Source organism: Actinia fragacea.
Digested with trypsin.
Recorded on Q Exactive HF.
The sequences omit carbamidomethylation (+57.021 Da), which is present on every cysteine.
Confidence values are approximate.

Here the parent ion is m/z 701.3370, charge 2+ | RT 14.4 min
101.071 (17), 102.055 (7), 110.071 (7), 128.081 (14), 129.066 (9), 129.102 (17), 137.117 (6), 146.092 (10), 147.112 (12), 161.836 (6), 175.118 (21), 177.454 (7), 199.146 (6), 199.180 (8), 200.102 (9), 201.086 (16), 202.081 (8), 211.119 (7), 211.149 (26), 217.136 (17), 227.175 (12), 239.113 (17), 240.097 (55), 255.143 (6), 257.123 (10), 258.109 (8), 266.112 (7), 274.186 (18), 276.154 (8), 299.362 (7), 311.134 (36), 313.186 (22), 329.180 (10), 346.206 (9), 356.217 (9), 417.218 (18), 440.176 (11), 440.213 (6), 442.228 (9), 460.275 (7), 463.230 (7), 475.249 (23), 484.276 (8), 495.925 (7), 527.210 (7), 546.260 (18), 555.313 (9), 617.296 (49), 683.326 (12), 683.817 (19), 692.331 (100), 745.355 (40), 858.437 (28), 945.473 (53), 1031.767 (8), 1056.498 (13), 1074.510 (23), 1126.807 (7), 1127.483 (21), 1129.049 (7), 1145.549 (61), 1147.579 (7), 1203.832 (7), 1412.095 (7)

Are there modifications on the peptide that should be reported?
No, there is none to report.

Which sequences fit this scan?
QQAESLQAEQNR, probability 0.99

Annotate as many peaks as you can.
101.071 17 a1
102.055 7 E immonium
110.071 7 unassigned
128.081 14 unassigned
129.066 9 unassigned
129.102 17 unassigned
137.117 6 unassigned
146.092 10 unassigned
147.112 12 unassigned
161.836 6 unassigned
175.118 21 y1
177.454 7 unassigned
199.146 6 unassigned
199.180 8 unassigned
200.102 9 internal QA
201.086 16 internal AE
202.081 8 unassigned
211.119 7 unassigned
211.149 26 unassigned
217.136 17 unassigned
227.175 12 unassigned
239.113 17 b2-H2O
240.097 55 b2-NH3
255.143 6 unassigned
257.123 10 b2
258.109 8 internal EQ
266.112 7 unassigned
274.186 18 unassigned
276.154 8 unassigned
299.362 7 unassigned
311.134 36 b3-NH3
313.186 22 internal LQA
329.180 10 internal SLQ
346.206 9 unassigned
356.217 9 unassigned
417.218 18 y3
440.176 11 b4-NH3
440.213 6 unassigned
442.228 9 internal LQAE
460.275 7 unassigned
463.230 7 unassigned
475.249 23 unassigned
484.276 8 unassigned
495.925 7 unassigned
527.210 7 b5-NH3
546.260 18 y4
555.313 9 unassigned
617.296 49 y5
683.326 12 unassigned
683.817 19 unassigned
692.331 100 precursor-H2O++
745.355 40 y6
858.437 28 y7
945.473 53 y8
1031.767 8 unassigned
1056.498 13 y9-H2O
1074.510 23 y9
1126.807 7 unassigned
1127.483 21 unassigned
1129.049 7 unassigned
1145.549 61 y10
1147.579 7 unassigned
1203.832 7 unassigned
1412.095 7 unassigned

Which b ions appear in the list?
b2.